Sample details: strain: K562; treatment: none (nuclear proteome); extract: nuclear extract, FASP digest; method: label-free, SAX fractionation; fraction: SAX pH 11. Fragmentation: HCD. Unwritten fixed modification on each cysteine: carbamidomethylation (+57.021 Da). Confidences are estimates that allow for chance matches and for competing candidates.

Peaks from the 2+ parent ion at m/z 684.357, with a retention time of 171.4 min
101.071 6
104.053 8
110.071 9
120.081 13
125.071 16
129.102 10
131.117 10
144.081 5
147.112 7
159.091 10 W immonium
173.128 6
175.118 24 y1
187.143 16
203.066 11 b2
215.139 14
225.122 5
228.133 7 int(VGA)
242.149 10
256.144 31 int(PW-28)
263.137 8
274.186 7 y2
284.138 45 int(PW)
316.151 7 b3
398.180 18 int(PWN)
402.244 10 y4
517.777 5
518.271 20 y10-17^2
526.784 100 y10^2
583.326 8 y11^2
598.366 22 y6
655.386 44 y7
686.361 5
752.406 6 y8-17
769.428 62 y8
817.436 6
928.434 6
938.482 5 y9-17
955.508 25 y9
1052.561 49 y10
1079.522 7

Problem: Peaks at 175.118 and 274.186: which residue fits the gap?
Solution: Observed difference: 99.068. Matching residue: valine (V). Residue mass: 99.068.

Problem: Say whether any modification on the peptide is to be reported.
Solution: No, there is none to report.

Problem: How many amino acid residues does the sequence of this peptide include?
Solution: The peptide has 13 residues.

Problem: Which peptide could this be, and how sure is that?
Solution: SDIPWNGPVGAVR
Est. probability: 99%

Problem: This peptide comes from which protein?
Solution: Polyribonucleotide nucleotidyltransferase 1, mitochondrial (PNPT1, Q8TCS8), residues 180 to 192.

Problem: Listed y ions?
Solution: y1, y2, y4, y6, y7, y8, y9, y10 and y11.

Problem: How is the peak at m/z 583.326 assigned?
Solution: The peak at m/z 583.326 is y11^2: the last 11 residues (IPWNGPVGAVR), charge 2+.

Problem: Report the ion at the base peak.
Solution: It is y10^2 at m/z 526.784: the last 10 residues (PWNGPVGAVR), charge 2+.